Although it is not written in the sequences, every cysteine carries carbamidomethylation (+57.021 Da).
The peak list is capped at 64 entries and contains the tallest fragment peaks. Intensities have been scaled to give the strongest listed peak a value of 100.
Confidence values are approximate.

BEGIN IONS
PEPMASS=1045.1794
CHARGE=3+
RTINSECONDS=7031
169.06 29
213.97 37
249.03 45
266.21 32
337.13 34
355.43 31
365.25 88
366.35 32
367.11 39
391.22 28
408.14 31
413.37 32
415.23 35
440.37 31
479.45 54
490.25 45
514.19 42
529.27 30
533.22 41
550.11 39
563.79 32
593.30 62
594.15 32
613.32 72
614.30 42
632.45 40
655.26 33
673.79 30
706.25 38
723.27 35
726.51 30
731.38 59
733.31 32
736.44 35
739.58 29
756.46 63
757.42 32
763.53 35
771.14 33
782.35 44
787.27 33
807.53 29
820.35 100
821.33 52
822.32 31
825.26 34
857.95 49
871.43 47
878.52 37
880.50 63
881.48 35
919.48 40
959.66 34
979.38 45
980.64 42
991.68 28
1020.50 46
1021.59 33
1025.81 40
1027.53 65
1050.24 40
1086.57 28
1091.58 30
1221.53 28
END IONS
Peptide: TM(ox)PPAVPAVVFLSGGQSEEEATVNLNAM(ox)NK 90%
Formula: C134H217N35O47S2
Precursor error: +1.8 ppm
Intensity explained: 30%
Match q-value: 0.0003
What each peak is:
820.35: y7
613.32: b6
880.50: b9
593.30: y5
821.33: y7 isotope
1020.50: y9
249.03: b2
514.19: b5
919.48: y8
706.25: y6
881.48: b9 isotope
1021.59: y9 isotope
594.15: y5 isotope
408.14: y3
1091.58: y10
391.22: y3-NH3 or b8^2
1221.53: b12-H2O

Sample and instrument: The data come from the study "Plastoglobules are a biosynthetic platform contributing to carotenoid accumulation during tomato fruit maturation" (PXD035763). The sample originates from Solanum lycopersicum. Sample details: strain: Micro-Tom; material: fruit plastoglobules. The enzyme used for digestion was trypsin. The instrument in this experiment was Orbitrap Exploris 480. Fragments were measured at unit resolution, so match them within 0.5 m/z.